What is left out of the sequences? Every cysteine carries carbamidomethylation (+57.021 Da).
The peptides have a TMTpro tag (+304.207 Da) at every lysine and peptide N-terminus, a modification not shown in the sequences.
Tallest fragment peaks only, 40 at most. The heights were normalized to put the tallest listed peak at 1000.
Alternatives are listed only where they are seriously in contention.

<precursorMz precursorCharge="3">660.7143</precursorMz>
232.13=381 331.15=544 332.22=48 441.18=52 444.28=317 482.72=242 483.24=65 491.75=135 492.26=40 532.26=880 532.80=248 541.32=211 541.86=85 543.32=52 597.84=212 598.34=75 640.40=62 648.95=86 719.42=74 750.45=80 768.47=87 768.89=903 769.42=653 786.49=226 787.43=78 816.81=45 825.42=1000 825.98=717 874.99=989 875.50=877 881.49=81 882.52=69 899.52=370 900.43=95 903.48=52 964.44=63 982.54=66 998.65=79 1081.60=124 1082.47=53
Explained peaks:
ion	m/z
y2	232.13
y3	331.15
y4	444.28
b6(2+) or y9-17(2+)	491.75
b7-18(2+)	532.26
b7(2+) or y10-18(2+)	541.32
y5	543.32
b8(2+)	597.84
y6-17	640.40
b10(2+)	719.42
b4	750.45
y7-18	768.47
b11(2+)	768.89
y7	786.49
y7+i	787.43
b12(2+)	825.42
b13(2+)	874.99
b5	881.49
y8	899.52
y8+i	900.43
b14(2+)	903.48
b6-18	964.44
b6	982.54
y9	998.65
b7	1081.60
b7+i	1082.47
Sequence: LFANMTVLENVLVGR - very strong, 99%
Modified residues: only the fixed ones
Calculated mass: 1979.1199 Da
Precursor mass error: +0.6 ppm
Share of listed intensity explained: 69%
Bonds covered: 10 of 14
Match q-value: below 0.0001
Order not fixed by the main ion series: L1-N4, E9-N10

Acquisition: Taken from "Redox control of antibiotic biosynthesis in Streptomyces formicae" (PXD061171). Sample organism: Streptomyces formicae. Experimental condition: material: whole-cell biomass; medium: SFM agar; time: 5 days growth. The peptides come from proteins digested with trypsin. Measured on Orbitrap Eclipse (CID). The fragment scans are low resolution (about ±0.5 m/z).